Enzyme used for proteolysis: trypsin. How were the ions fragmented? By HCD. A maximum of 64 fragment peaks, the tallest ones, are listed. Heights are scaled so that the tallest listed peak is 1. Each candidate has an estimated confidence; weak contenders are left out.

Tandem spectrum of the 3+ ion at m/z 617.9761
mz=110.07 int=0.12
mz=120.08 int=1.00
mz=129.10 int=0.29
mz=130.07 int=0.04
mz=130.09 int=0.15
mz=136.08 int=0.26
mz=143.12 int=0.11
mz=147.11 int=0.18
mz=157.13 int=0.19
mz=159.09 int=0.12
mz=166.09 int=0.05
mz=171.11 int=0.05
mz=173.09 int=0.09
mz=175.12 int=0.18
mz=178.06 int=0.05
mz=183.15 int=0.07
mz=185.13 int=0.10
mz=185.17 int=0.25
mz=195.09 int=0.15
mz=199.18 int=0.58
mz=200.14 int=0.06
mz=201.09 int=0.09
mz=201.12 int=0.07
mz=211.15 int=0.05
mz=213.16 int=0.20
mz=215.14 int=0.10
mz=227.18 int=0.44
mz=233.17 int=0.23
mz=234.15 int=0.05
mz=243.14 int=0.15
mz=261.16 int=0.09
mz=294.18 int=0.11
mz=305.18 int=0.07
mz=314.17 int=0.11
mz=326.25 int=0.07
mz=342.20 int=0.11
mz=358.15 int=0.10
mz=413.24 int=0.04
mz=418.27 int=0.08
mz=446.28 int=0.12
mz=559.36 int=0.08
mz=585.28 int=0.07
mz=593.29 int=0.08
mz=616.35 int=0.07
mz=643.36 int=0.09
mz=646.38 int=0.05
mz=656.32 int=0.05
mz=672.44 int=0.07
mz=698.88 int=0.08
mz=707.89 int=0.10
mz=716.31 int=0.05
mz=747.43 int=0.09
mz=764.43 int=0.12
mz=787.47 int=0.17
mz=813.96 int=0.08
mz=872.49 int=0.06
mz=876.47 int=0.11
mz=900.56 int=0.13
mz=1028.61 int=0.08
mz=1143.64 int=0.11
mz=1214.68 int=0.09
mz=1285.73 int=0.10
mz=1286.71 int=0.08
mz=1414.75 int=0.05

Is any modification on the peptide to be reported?
No modification to report.

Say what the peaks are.
- 147.11: y1 +K
- 234.15: y2 +S
- 305.18: y3 +A
- 418.27: y4 +L
- 646.38: y6 +DI
- 747.43: y7 +T
- 876.47: y8 +E
- 185.13: b2 +AI
- 314.17: b3 +E
- 716.31: b7
- 129.10: y1-H2O
- 130.09: y1-NH3
- 201.12: y4-NH3^2+
- 157.13: a2
- 342.20: int(DIL)
- 413.24: int(DILA)
- 120.08: F immonium

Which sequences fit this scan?
AIEEGTDFIETDILASK
Confidence: almost certain, 99%
Next best: nothing close